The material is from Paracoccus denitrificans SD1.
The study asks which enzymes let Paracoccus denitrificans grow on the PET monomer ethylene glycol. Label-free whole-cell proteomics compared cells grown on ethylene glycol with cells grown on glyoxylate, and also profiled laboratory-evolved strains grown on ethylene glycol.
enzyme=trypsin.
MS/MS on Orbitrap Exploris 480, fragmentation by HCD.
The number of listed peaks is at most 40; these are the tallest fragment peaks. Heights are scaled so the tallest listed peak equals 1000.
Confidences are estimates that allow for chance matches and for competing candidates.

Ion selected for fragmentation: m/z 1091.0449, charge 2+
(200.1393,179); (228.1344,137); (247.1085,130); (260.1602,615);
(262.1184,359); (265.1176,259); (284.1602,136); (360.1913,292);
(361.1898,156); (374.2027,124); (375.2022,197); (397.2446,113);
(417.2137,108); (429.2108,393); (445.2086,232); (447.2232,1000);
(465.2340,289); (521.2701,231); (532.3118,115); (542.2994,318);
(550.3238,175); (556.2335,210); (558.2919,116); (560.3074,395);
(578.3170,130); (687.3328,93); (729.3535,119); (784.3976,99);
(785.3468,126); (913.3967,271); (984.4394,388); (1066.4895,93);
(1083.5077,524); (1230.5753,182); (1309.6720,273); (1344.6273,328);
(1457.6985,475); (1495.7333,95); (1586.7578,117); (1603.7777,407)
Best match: YTLSIPGSQGETQQAVFNIQ (confidence 90%)
Mass error: +0.1 ppm
Intensity explained: 55%
Cleavages seen: 6 of 19
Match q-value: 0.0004
From protein: MSP domain-containing protein (Pden_0028, A1AY01)
Residues: 170-189
Protein's organism: Paracoccus denitrificans
Precursor neutral mass: 2180.075 Da
Residues the ladder does not order: Y1-T2, L3-S4, P6-V16, I19-Q20
Assignments: 447.2232 (b4-H2O), 260.1602 (y2), 1603.7777 (y15), 560.3074 (b5-H2O), 429.2108 (TQQA internal), 262.1184 (FN internal), 360.1913 (b3-H2O), 465.2340 (b4), 265.1176 (b2), 521.2701 (y4), 556.2335 (PGSQGE internal), 375.2022 (FNI internal), 200.1393 (NI-CO internal), 550.3238 (a5), 228.1344 (NI internal), 247.1085 (b2-H2O), 578.3170 (b5), 374.2027 (y3)